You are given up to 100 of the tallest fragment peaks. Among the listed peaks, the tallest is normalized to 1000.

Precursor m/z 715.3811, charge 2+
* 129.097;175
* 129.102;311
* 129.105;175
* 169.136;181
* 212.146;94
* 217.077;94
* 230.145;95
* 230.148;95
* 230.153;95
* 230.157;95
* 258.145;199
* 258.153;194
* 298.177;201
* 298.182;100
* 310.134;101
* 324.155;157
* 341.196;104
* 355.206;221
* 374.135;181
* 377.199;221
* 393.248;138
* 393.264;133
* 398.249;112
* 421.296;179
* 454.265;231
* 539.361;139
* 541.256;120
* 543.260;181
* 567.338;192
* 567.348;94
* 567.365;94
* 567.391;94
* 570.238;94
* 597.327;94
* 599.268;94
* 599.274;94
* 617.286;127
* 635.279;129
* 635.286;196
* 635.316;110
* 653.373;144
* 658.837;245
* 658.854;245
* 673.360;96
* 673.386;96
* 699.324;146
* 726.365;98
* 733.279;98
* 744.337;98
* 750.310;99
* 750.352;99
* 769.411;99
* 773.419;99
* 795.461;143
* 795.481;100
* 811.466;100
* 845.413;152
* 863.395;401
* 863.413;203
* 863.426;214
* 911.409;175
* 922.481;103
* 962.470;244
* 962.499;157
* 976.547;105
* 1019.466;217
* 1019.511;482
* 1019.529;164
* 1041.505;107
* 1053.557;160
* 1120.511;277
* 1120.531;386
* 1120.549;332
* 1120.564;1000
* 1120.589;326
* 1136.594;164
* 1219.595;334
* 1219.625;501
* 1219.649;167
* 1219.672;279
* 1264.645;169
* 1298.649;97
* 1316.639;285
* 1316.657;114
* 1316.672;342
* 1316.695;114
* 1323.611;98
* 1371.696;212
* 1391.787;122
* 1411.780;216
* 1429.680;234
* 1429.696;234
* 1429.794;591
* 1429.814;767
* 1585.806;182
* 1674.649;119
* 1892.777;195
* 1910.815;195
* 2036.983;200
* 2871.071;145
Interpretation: IPVTGVLDEETKE [near certain, 99%]
Modified residues: none
Theoretical neutral mass: 1428.7348 Da
Matched intensity: 21%
Bond coverage: 8 of 12
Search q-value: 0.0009
Source protein: Matrix metalloproteinase-15 (MMP15, P51511)
Residues: 92-104
Stretches of unproven order: T4-G5, T11-E13
Ion assignments:
y2-H2O	258.145
internal PVT	298.177
y3	377.199
b4-H2O	393.248
internal PVTGV	454.265
a6	539.361
b6	567.348
y5-H2O	617.286
y5	635.286
y12²⁺	658.837
y6-NH3	733.279
y6	750.310
b8	795.461
y7	863.395
y8	962.470
b10	1053.557
y10	1120.531
b11-H2O	1136.594
y11	1219.595
y12-H2O	1298.649
y12	1316.657

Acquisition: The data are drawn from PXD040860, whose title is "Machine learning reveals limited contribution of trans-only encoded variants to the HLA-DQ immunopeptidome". organism=Homo sapiens. Experimental condition: run type: fraction series; strain: IHW09063; material: HLA-homozygous B lymphoblastoid cells; medium: RPMI with 15% fetal bovine serum and sodium pyruvate; extract: HLA-DQ-bound peptides (SPVL3 antibody affinity eluate); fraction: RP-HPLC fraction 20. Which protease was used? None; the peptides were measured undigested. What were the spectra measured on? TripleTOF 5600.